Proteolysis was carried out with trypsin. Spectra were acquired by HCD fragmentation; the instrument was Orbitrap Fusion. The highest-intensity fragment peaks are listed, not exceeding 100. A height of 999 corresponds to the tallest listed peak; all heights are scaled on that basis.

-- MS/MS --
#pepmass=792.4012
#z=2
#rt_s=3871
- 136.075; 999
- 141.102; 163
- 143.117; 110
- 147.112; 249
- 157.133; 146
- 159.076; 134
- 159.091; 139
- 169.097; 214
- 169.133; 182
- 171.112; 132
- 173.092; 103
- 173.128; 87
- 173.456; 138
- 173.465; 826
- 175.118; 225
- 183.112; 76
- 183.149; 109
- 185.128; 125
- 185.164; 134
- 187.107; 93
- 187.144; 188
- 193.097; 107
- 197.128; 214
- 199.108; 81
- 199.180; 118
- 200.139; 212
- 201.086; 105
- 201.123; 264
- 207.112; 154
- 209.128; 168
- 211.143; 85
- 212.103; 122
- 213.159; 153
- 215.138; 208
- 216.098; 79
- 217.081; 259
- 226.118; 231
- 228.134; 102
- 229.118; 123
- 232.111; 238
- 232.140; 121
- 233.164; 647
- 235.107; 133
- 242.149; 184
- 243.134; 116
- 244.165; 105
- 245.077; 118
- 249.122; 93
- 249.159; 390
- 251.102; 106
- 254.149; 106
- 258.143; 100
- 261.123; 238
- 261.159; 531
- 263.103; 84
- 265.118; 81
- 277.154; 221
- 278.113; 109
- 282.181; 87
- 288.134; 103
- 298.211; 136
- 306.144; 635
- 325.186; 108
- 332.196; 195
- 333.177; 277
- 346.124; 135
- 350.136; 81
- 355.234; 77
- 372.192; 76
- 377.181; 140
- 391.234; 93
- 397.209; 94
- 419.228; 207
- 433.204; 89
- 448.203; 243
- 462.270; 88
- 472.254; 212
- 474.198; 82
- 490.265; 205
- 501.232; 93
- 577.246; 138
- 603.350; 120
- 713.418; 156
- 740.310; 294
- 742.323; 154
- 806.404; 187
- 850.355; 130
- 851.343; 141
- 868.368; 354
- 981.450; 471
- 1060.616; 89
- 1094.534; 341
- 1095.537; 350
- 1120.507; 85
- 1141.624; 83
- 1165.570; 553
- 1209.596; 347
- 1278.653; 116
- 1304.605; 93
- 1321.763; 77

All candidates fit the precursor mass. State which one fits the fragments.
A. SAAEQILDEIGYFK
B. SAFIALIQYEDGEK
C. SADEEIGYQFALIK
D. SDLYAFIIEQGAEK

It's B: SAFIALIQYEDGEK. Matched b and y ions by option: 2 for A, 15 for B, 2 for C and 1 for D.

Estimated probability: 0.99
Interpreted peaks:
mz,ion
147.112,y1
333.177,y3
448.203,y4
577.246,y5
740.310,y6
868.368,y7
981.450,y8
1094.534,y9
1165.570,y10
1278.653,y11
159.076,b2
306.144,b3
419.228,b4
490.265,b5
603.350,b6
258.143,y2-H2O
850.355,y7-H2O
851.343,y7-NH3
288.134,b3-H2O
472.254,b5-H2O
391.234,a4
462.270,a5
298.211,internal IAL
332.196,internal AFI
355.234,internal LIQ
136.075,imm Y
1095.537,y9 13C